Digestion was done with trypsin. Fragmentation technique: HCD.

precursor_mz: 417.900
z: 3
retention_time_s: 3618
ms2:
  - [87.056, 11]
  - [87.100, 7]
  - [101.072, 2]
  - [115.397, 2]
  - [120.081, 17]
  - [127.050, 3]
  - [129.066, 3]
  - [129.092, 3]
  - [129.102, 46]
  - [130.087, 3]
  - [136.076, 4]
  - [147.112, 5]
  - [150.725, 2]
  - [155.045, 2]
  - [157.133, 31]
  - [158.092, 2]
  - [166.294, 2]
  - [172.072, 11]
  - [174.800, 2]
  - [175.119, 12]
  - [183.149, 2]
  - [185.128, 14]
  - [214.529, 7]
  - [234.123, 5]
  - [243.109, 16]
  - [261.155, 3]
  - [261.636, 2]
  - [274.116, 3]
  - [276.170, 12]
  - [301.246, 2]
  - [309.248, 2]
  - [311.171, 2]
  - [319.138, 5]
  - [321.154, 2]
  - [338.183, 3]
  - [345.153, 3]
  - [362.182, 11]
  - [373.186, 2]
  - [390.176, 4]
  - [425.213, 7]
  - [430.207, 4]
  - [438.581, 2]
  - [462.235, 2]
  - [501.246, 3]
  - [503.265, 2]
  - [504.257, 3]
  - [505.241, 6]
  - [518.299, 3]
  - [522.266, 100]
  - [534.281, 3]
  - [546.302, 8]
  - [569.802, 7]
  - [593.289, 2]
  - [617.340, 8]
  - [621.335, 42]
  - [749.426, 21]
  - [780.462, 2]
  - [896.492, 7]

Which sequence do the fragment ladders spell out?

The precursor at m/z 417.900 with charge 3+ has a neutral mass of 1250.678 Da.

y fragments, read from the C-terminus, starting with one water and one proton (19.018):
y1 175.119: +156.101 = R
y2 338.183: +163.064 = Y
y3 425.213: +87.030 = S
y4 522.266: +97.053 = P
y5 621.335: +99.069 = V
y6 749.426: +128.091 = K
y7 896.492: +147.066 = F
Subtract the last y ion from the whole peptide (MH+): 355.19 = residues not identified by this step

b ions, from the N-terminus, starting at a proton (1.007):
b2 185.128: +184.121 = a gap that may be A + L/I (this step gives no order)
b ion 503.265: +318.137 = residues not identified by this step

Between the cleavages of b 185.128 and y 896.492, by the precursor mass: 171.07 = a gap that may be G + N (this step gives no order)

Together the steps give (184.121 Da)(171.07 Da)FKVPSYR, with each open stretch written as its mass.

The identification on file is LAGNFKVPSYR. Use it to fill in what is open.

184.121 Da is LA, whose residues add up to 184.121.
171.07 Da is GN, whose residues add up to 171.064.
The whole peptide comes to 1250.677 Da, against 1250.678 measured.

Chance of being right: 99%
Fragment matches:
- y1, 175.119
- y2, 338.183
- y3, 425.213
- y4, 522.266
- y4^2+, 261.636
- y5, 621.335
- y5^2+, 311.171
- y6, 749.426
- y7, 896.492
- y9^2+, 534.281
- y10^2+, 569.802
- b2, 185.128
- b5, 503.265
- y1-NH3, 158.092
- y2-NH3, 321.154
- y4-H2O, 504.257
- y4-NH3, 505.241
- a2, 157.133
- int AG-CO, 101.072
- int AG, 129.066
- int GN, 172.072
- int AGN, 243.109
- int FK, 276.170
- int GNF, 319.138
- int AGNF, 390.176
- imm N, 87.056
- imm F, 120.081
- imm Y, 136.076